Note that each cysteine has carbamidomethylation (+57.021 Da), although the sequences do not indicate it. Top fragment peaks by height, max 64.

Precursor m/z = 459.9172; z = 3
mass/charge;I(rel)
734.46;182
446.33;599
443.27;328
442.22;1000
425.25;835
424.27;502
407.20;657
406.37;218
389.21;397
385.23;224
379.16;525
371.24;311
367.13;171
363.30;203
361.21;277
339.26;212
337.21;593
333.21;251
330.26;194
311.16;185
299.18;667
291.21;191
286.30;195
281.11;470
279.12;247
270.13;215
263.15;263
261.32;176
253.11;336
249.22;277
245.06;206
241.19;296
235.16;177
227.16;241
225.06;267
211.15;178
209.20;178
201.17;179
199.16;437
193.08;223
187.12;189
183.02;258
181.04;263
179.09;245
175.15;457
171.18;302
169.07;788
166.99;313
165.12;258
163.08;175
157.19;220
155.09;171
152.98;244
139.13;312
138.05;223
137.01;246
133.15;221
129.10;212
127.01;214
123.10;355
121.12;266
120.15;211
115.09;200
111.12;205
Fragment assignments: 175.15 is y1, 389.21 is y3, 446.33 is y4, 199.16 is b2, 270.13 is b3, 385.23 is b4, 171.18 is a2, 120.15 is imm(F)
Best hit: VVADFLSSIGVDR - 0.90
Mods: none | Elemental formula: C61H100N16O20 | Calculated monoisotopic mass: 1376.7300 Da | Precursor mass error: -0.2 ppm | Matched intensity: 14% | Bond coverage: 6 of 12 | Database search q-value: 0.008 | Order not fixed by the main ion series: F5-I9, V11-D12

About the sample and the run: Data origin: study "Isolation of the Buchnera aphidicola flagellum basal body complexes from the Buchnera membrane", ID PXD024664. Biological source: Buchnera aphidicola str. APS (Acyrthosiphon pisum). Conditions of this sample: strain: APS (symbiont of Acyrthosiphon pisum); material: Buchnera cells isolated from pea aphids; host: Acyrthosiphon pisum line LSR1, 4th instar. The enzyme used for digestion was trypsin. Instrument for these spectra: Orbitrap Fusion. Expect fragment mass errors of up to 0.5 m/z.